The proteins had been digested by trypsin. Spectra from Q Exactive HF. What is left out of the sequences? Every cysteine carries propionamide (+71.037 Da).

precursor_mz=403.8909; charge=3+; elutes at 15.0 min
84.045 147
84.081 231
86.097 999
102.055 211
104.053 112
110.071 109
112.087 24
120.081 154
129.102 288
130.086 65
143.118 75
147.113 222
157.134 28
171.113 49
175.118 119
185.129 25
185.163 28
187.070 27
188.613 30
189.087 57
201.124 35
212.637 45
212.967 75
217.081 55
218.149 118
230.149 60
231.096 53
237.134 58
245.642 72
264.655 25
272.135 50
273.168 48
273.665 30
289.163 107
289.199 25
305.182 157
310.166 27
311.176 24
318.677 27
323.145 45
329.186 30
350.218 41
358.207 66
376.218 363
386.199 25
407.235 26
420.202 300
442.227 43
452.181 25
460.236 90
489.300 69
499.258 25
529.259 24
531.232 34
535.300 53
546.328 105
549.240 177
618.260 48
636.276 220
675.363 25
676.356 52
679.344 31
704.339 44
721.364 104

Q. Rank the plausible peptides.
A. LVHGQEGLASAK, very strong

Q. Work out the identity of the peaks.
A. y1 147.113; y2 218.149; y3 305.182; y4 376.218; y4^2 188.613; y5 489.300; y6 546.328; y6^2 273.665; y7 675.363; y10^2 499.258; b3 350.218; b4 407.235; b5 535.300; b7 721.364; y1-H2O 129.102; y1-NH3 130.086; y2-NH3 201.124; y4-H2O 358.207; y7-H2O^2 329.186; b7-NH3 704.339; a2 185.163; internal GL-CO 143.118; internal LA-CO 157.134; internal GL 171.113; internal LA 185.129; internal EG 187.070; internal VH 237.134; internal HGQ 323.145; imm. E-H2O 84.045; imm. K-NH3 84.081; imm. L/I 86.097; imm. E 102.055; imm. H 110.071

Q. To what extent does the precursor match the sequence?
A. Theoretical m/z 403.8911; mass error -0.4 ppm.

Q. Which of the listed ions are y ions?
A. y1, y2, y3, y4, y5, y6, y7 and y10.